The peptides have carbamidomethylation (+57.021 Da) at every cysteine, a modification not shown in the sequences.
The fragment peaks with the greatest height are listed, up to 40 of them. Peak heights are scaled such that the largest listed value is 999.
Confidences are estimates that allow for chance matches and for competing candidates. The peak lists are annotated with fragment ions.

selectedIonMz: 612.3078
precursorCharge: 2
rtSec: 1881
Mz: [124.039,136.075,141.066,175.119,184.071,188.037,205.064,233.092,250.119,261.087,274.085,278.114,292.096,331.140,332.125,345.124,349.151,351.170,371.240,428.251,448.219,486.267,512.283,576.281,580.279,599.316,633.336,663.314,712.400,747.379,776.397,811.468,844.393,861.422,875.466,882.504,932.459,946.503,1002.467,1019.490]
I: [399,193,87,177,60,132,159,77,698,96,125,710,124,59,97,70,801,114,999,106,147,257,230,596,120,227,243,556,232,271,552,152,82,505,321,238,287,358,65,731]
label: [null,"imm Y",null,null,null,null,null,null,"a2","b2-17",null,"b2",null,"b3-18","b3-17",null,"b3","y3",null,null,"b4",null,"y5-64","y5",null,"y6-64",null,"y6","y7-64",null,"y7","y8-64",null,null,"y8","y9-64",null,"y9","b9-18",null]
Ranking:
1. NYAVISPQM(ox)GK, probability 99%
Modifications: oxidation on M9; Elemental formula: C53H86N14O17S; Monoisotopic mass: 1222.6016 Da; Error: -0.5 ppm; Explained intensity: 56%; Backbone bonds with an ion: 6 of 10; From protein: 4-hydroxy-tetrahydrodipicolinate reductase (KIW84_042735, A0A9D4XFA7)
Probably mixed in: GM(ox)SANNFDPVR, charge 2, m/z 612.28; its peaks: y1 at 175.119; b2 at 205.064; b3 at 292.096; y3 at 371.240; y4 at 486.267; y5 at 633.336; y6 at 747.379; y7 at 861.422; y8 at 932.459; y9 at 1019.490

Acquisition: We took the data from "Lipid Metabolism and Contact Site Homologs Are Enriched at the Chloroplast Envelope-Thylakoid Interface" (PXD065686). Derived from Lathyrus oleraceus. Protease: trypsin. Tandem mass spectra were obtained on Orbitrap Eclipse.